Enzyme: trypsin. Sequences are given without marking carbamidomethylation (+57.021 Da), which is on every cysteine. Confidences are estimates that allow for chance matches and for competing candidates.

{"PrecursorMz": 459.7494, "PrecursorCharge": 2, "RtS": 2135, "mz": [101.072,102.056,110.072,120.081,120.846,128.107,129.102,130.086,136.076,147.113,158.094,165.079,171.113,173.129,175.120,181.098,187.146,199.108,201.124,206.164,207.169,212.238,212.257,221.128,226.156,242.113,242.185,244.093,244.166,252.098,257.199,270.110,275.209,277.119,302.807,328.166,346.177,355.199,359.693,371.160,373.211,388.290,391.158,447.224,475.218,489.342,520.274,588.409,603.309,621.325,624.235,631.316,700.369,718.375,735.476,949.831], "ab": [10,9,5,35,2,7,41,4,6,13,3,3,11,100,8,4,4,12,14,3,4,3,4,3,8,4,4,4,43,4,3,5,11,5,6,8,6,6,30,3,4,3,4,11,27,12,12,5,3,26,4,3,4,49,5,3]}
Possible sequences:
#1 TVPTFEPK [0.99]
PTMs: none | Elemental formula: C43H67N9O13 | Monoisotopic mass: 917.4858 Da | Intensity explained: 75% | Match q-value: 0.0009
Ion assignments:
102.056,Imm-E
120.081,Imm-F
129.102,y1-H2O
130.086,y1-NH3
147.113,y1
171.113,PT-CO internal
173.129,a2
181.098,PT-H2O internal
199.108,PT internal
201.124,b2
226.156,y2-H2O
244.166,y2
277.119,FE internal
328.166,PTF-H2O internal
346.177,PTF internal
355.199,y3-H2O
359.693,y6++
373.211,y3
475.218,PTFE internal
520.274,y4
603.309,y5-H2O
621.325,y5
700.369,y6-H2O
718.375,y6